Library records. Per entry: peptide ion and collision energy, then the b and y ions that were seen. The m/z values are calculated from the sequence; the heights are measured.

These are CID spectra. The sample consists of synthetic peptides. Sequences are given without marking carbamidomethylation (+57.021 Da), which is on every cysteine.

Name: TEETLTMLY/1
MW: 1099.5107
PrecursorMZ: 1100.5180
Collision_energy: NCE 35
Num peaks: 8
360.140 33 b3
527.253 33 y4
574.272 100 b5
640.337 33 y5
675.320 133 b6
741.385 17 y6
806.360 350 b7
919.444 999 b8

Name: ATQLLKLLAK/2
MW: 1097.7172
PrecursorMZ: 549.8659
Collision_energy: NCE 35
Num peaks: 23
173.092 34 b2
218.150 159 y2
301.151 170 b3
328.211 23 b6 2+
331.234 159 y3
343.252 45 y6 2+
384.753 34 b7 2+
399.794 34 y7 2+
414.235 409 b4
441.295 45 b8 2+
444.318 477 y4
463.823 772 y8 2+
476.813 79 b9 2+
514.347 693 y9 2+
527.319 999 b5
572.413 511 y5
655.414 68 b6
685.497 840 y6
768.498 204 b7
798.581 704 y7
881.582 352 b8
926.640 329 y8
952.619 409 b9

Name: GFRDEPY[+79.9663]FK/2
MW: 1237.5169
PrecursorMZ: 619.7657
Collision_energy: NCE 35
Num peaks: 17
205.097 10 b2
294.181 140 y2
351.664 10 b6 2+
361.198 90 b3
473.179 130 b7 2+
476.225 999 b4
517.721 140 y7 2+
537.211 100 y3
546.713 100 b8 2+
591.255 50 y8 2+
605.268 929 b5
634.264 719 y4
702.321 70 b6
763.306 70 y5
878.333 160 y6
945.350 410 b7
1092.419 420 b8

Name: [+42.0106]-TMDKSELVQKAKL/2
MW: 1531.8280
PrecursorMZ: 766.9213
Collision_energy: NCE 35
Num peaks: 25
260.197 70 y2
331.234 70 y3
390.133 10 b3
424.197 10 b7 2+
459.329 80 y4
508.311 10 y9 2+
572.358 230 y10 2+
587.388 140 y5
605.260 50 b5
629.872 70 y11 2+
637.326 240 b11 2+
686.456 130 y6
695.392 90 y12 2+
701.374 999 b12 2+
734.303 460 b6
799.540 100 y7
847.387 40 b7
928.583 150 y8
946.455 80 b8
1015.615 280 y9
1074.514 80 b9
1143.710 40 y10
1202.609 130 b10
1258.737 20 y11
1273.646 140 b11

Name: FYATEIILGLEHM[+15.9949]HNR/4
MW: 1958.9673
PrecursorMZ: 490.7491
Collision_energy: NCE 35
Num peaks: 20
311.139 60 b2
355.661 10 y5 2+
374.854 220 y9 3+
412.549 150 y10 3+
420.182 80 y6 2+
450.243 30 y11 3+
476.725 150 y7 2+
505.235 999 y8 2+
526.940 40 y13 3+
550.619 639 y14 3+
561.777 420 y9 2+
573.256 30 y4
604.974 80 y15 3+
612.266 60 b5
618.319 120 y10 2+
674.861 50 y11 2+
725.350 190 b6
739.383 60 y12 2+
838.435 160 b7
839.358 80 y6

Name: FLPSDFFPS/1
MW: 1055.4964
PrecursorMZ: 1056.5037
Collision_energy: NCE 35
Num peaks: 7
497.239 30 y4
560.271 40 b5
707.340 130 b6
796.351 360 y7
854.408 999 b7
909.435 20 y8
951.461 290 b8

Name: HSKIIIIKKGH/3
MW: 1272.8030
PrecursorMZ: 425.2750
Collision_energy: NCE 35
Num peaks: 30
156.077 30 y1
171.100 20 y3 2+
213.098 40 y2
225.098 70 b2
233.642 10 b4 2+
235.148 30 y4 2+
290.184 60 b5 2+
291.690 60 y5 2+
341.193 100 y3
346.726 200 b6 2+
348.232 170 y6 2+
353.193 20 b3
403.268 300 b7 2+
404.774 350 y7 2+
461.316 60 y8 2+
466.277 100 b4
467.316 70 b8 2+
469.288 230 y4
525.363 140 y9 2+
531.363 160 b9 2+
559.874 380 b10 2+
568.879 999 y10 2+
579.361 100 b5
582.372 220 y5
692.445 90 b6
695.456 70 y6
805.529 30 b7
808.540 20 y7
921.624 10 y8
933.624 10 b8

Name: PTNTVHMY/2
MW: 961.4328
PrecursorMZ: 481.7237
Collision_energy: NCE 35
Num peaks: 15
182.081 170 y1
199.108 200 b2
313.122 480 y2
325.652 999 y5 2+
382.673 160 y6 2+
391.187 500 b7 2+
414.198 90 b4
433.197 20 y7 2+
450.181 450 y3
513.267 120 b5
549.249 120 y4
650.297 919 y5
764.340 739 y6
781.366 140 b7
865.387 330 y7

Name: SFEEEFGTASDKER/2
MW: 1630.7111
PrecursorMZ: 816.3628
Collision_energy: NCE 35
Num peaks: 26
235.108 20 b2
304.162 40 y2
364.150 60 b3
432.257 370 y3
493.193 80 b4
505.749 40 y9 2+
547.283 90 y4
570.270 60 y10 2+
622.235 110 b5
634.315 450 y5
699.313 290 y12 2+
705.353 400 y6
769.304 80 b6
772.847 90 y13 2+
806.400 240 y7
826.325 20 b7
863.422 999 y8
927.373 50 b8
998.410 50 b9
1010.490 929 y9
1085.442 20 b10
1139.533 320 y10
1200.469 60 b11
1268.575 150 y11
1397.618 70 y12
1457.607 90 b13